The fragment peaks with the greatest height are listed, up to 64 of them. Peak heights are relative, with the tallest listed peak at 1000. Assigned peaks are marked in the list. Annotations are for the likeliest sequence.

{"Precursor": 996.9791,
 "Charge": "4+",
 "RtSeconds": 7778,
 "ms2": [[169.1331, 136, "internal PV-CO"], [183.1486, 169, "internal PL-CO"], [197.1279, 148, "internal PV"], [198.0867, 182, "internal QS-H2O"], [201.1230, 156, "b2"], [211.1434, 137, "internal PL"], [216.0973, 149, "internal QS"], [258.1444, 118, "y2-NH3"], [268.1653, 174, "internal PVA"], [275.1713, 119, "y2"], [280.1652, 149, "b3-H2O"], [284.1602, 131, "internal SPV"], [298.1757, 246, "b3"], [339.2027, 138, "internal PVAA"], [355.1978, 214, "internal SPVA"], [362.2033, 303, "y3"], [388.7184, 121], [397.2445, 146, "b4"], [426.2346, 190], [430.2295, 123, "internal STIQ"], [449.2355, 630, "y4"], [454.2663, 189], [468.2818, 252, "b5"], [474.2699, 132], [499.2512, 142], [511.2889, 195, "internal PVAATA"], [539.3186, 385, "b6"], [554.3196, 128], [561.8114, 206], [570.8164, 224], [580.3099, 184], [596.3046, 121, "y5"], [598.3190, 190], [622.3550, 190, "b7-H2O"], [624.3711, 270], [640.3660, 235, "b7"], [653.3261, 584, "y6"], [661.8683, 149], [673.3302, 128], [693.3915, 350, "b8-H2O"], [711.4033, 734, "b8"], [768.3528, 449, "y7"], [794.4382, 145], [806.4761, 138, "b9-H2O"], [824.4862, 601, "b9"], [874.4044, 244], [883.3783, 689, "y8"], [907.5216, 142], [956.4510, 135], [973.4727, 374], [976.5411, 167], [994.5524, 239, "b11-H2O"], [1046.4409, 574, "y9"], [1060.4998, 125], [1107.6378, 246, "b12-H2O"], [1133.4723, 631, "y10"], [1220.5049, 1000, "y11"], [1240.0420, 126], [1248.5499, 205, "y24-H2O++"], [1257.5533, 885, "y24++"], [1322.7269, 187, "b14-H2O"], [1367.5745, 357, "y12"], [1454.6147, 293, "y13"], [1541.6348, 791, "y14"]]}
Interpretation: ISPVAATAISTIQSMPLSGFGNSNVSSFSSYDDGFSSQK (prob. 0.99)
Modified residues: none
Theoretical neutral mass: 3983.8735 Da
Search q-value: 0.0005
Residues whose order the peaks leave open: I1-S2, S10-M15, P16-V25, Q38-K39

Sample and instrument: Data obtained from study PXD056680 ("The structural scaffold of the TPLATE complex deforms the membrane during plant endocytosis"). The sample was prepared from Arabidopsis thaliana. The digesting enzyme was trypsin.